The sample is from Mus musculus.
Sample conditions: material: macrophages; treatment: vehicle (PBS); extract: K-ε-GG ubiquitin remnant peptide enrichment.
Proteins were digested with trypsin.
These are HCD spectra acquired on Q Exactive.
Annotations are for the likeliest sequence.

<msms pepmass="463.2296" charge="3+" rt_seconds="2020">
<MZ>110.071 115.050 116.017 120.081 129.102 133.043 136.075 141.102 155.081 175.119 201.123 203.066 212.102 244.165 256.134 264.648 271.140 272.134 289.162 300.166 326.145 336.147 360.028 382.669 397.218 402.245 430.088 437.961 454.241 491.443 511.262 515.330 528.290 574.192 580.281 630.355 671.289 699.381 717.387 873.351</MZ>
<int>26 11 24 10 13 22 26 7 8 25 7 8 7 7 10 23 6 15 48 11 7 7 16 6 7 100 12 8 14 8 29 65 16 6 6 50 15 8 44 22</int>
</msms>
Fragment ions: 175.119 is y1, 289.162 is y2, 402.245 is y3, 515.330 is y4, 630.355 is y5, 717.387 is y6, 300.166 is b2, 397.218 is b3, 454.241 is b4, 511.262 is b5, 256.134 is b5(2+), 671.289 is b6, 336.147 is b6(2+), 873.351 is b8, 272.134 is y2-NH3, 699.381 is y6-H2O, 115.050 is int GG, 155.081 is int GP, 203.066 is int SD, 212.102 is int GPG, 574.192 is int PGGC[Carbamidomethyl]SD, 133.043 is immonium C(cam)
Possible peptides:
1. K[GG]GPGGC[Carbamidomethyl]SDLLNR, probability 0.99
Molecular formula: C55H94N20O20S; Monoisotopic mass: 1386.6674 Da; Taxon: Mus musculus